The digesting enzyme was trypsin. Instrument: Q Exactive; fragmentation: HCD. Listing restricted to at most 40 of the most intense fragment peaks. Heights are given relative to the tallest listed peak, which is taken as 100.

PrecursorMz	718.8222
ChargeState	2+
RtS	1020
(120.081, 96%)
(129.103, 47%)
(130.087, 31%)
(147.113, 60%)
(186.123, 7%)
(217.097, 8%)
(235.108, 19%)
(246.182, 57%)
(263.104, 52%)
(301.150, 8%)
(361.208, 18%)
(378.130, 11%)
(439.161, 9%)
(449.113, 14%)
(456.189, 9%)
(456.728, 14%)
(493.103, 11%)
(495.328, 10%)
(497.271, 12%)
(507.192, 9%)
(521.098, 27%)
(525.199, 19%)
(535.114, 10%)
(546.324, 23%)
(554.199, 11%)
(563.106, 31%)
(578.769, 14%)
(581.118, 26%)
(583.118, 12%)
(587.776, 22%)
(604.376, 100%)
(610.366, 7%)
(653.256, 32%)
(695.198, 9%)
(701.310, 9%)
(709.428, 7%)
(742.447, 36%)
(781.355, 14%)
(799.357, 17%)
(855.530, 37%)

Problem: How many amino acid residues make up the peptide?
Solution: 13 residues in total.

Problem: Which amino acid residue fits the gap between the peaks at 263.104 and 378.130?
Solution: gap=115.026; residue=aspartate (D); residue mass=115.027

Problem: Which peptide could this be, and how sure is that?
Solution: DFDDDSPVGKDVK (90%)

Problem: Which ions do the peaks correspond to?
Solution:
ion	m/z
imm(F)	120.08
y(1)-H2O	129.10
y(1)-NH3	130.09
y(1)	147.11
internal GK	186.12
a(2)	235.11
y(2)	246.18
b(2)	263.10
internal GKD	301.15
y(3)	361.21
b(3)	378.13
internal PVGKD	497.27
y(5)	546.32
y(11)(2+)	587.78
y(7)	742.45

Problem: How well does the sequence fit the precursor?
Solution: Computed m/z 718.8306, giving -11.7 ppm error.

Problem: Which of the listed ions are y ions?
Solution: y1, y2, y3, y5, y7 and y11.